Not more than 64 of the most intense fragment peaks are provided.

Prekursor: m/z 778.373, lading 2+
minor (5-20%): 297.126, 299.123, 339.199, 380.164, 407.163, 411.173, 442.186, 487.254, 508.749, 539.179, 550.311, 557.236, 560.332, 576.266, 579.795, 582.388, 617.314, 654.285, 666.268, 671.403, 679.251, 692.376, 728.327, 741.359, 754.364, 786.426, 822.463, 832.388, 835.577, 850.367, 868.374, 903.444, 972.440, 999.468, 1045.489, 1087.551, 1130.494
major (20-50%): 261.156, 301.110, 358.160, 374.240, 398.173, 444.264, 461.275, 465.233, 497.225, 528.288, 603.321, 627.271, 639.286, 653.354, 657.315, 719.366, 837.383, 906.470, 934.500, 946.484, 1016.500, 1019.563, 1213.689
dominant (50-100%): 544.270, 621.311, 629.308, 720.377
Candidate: LFLSSGNPEAAATMF
Chance of being right: 99%
Other contenders: none
PTMs: none; Matched intensity: 18%; Backbone bonds with an ion: 8 of 14; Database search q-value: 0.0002; Source protein: Tetratricopeptide TPR_2 repeat protein (Amuc_1240, B2URI0); Protein's organism: Akkermansia muciniphila; Order not shown by the fragments: L1-F2, S5-N7, P8-A10, M14-F15
Matched peaks: 261.156 is b2; 297.126 is y2; 374.240 is b3; 380.164 is y3-H2O; 398.173 is y3; 461.275 is b4; 719.366 is b7; 837.383 is y8; 999.468 is b10-NH3; 1016.500 is b10; 1087.551 is b11

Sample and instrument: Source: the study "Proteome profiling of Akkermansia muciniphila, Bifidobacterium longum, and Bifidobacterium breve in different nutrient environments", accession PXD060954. The sample is from Akkermansia muciniphila ATCC BAA-835. Recorded for this sample: strain: ATCC BAA-835; treatment: monoculture; medium: BHI base medium; material: cell pellet; time: 24 h. The peptides come from proteins digested with trypsin. The instrument used was timsTOF Pro.